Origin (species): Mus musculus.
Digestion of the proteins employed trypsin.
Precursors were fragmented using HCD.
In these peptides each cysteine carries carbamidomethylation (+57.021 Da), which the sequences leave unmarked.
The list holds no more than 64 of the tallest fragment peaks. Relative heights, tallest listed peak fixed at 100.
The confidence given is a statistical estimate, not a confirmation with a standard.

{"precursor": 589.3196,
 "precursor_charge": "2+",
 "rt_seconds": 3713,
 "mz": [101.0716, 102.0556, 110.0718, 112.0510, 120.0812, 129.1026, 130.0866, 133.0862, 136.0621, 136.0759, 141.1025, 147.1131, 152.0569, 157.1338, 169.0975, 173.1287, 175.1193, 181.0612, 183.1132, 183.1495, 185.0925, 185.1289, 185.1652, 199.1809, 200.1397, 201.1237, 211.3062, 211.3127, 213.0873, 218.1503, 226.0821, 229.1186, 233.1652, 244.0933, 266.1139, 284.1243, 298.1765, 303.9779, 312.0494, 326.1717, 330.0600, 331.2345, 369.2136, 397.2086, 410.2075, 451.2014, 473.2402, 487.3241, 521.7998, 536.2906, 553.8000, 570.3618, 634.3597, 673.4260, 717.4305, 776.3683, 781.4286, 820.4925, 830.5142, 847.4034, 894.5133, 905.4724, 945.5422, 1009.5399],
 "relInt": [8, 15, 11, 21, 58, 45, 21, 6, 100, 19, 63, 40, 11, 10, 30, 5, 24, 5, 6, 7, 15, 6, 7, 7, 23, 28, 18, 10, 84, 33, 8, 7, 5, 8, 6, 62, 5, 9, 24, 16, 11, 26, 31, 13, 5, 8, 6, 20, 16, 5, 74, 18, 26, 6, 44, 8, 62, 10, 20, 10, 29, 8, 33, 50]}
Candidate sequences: {"APDIFM(+15.99)GVLAK": "99%"}
Mods: oxidation on M6
Elemental formula: C54H88N12O15S
Calculated monoisotopic mass: 1176.6213 Da
Mass error: +2.9 ppm
Bonds covered: 9 of 10
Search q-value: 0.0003
Protein: Protein SAAL1 (Saal1, Q9D2C2)
Residues: 94-104
Measured neutral mass: 1176.625 Da
Fragment matches:
- 120.0812: immonium F
- 129.1026: y1-H2O
- 130.0866: y1-NH3
- 141.1025: a2
- 147.1131: y1
- 157.1338: int(LA-CO)
- 169.0975: b2
- 185.0925: int(PD-CO)
- 185.1289: int(LA)
- 200.1397: y2-H2O
- 201.1237: y2-NH3
- 213.0873: int(PD)
- 218.1503: y2
- 229.1186: int(DI)
- 266.1139: b3-H2O
- 284.1243: b3
- 326.1717: int(PDI)
- 331.2345: y3
- 369.2136: a4
- 397.2086: b4
- 451.2014: int(FM(+15.99)GV)
- 473.2402: int(PDIF)
- 487.3241: y5
- 521.7998: y10-CH4SO++
- 553.8000: y10++
- 570.3618: y6-CH4SO
- 634.3597: y6
- 717.4305: y7-CH4SO
- 781.4286: y7
- 830.5142: y8-CH4SO
- 847.4034: b8
- 894.5133: y8
- 945.5422: y9-CH4SO
- 1009.5399: y9